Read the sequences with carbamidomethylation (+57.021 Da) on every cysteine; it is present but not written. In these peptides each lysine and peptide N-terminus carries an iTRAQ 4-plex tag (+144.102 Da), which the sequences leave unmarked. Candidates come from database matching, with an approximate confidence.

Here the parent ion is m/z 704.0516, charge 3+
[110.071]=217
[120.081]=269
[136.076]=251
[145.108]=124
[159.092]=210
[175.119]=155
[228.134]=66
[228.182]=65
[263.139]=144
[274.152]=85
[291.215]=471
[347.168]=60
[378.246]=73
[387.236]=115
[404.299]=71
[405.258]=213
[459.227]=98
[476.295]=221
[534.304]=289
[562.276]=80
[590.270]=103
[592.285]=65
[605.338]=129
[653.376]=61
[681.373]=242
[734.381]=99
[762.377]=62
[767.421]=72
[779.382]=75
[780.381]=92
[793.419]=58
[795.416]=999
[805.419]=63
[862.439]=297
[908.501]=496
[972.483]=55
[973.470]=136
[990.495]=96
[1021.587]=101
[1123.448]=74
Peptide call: EIFFNILVQGAEEANK
How sure: 0.99
Mods: only the fixed ones
Formula: C91[13C]6H152N22[15N]2O28
Monoisotopic mass: 2109.1350 Da
Mass error: -1.0 ppm
Intensity explained: 71%
Cleavages seen: 15 of 15
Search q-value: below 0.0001
Order not shown by the fragments: none
Peak annotations: 120.081 (F immonium) | 145.108 (cleaved tag) | 228.134 (int(NI)) | 274.152 (b1) | 291.215 (y1) | 387.236 (b2) | 405.258 (y2) | 476.295 (y3) | 534.304 (b3) | 605.338 (y4) | 653.376 (a4) | 681.373 (b4) | 734.381 (y5) | 767.421 (a5) | 795.416 (b5) | 805.419 (y6) | 862.439 (y7) | 908.501 (b6) | 972.483 (y8-H2O) | 973.470 (y8-NH3) | 990.495 (y8) | 1021.587 (b7)

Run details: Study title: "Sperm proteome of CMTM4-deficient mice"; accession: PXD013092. The sample was taken from Mus musculus. enzyme=trypsin. What were the spectra measured on? Q Exactive.